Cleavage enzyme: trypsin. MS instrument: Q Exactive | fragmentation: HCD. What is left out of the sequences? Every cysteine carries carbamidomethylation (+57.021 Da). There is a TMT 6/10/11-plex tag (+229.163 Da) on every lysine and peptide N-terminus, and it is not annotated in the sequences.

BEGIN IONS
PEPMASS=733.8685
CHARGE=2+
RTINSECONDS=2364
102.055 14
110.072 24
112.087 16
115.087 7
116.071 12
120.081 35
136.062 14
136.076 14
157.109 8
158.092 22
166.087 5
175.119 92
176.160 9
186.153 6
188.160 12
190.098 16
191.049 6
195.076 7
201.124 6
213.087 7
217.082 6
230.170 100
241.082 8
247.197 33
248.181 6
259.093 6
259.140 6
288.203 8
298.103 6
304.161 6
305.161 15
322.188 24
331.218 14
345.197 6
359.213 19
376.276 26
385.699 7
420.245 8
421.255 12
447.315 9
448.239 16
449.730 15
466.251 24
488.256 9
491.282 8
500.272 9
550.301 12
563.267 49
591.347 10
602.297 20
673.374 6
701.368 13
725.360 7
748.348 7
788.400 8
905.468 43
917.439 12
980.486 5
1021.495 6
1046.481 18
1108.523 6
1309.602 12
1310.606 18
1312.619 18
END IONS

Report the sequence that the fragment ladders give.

A neutral mass of 1465.722 Da follows from the precursor at m/z 733.8685 with charge 2+.

The y ions, taken from the C-terminus, build up from water plus a proton (19.018):
y1 175.119: +156.101 = R
y2 322.188: +147.069 = F
y3 421.255: +99.067 = V
y4 550.301: +129.046 = E
y 1108.523: +558.222 = a gap, left open
Interval from the last y ion to the full peptide (MH+): 358.21 = E with the terminal +229.16

b series read N-terminus first; origin at a proton (1.007):
b1 359.213: +358.206 = E with the terminal +229.16
b2 488.256: +129.043 = E
b3 602.297: +114.041 = N
b4 701.368: +99.071 = V
b5 788.400: +87.032 = S
b6 917.439: +129.039 = E
b7 1046.481: +129.042 = E
Delta (MH+ - H2O - last b): 402.24 = a gap, left open

The matched peptide is EENVSEEVFR, calculated mass 1465.725 Da.

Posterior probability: 0.99
Peaks accounted for: 102.06 is Imm-E; 112.09 is Imm-R-NH3; 120.08 is Imm-F; 157.11 is y1-H2O; 158.09 is y1-NH3; 175.12 is y1; 230.17 is intact tag; 305.16 is y2-NH3; 322.19 is y2; 331.22 is a1; 359.21 is b1; 421.26 is y3; 488.26 is b2; 550.30 is y4; 602.30 is b3; 673.37 is a4; 701.37 is b4; 725.36 is precursor-NH3++; 788.40 is b5; 917.44 is b6; 1046.48 is b7; 1108.52 is y9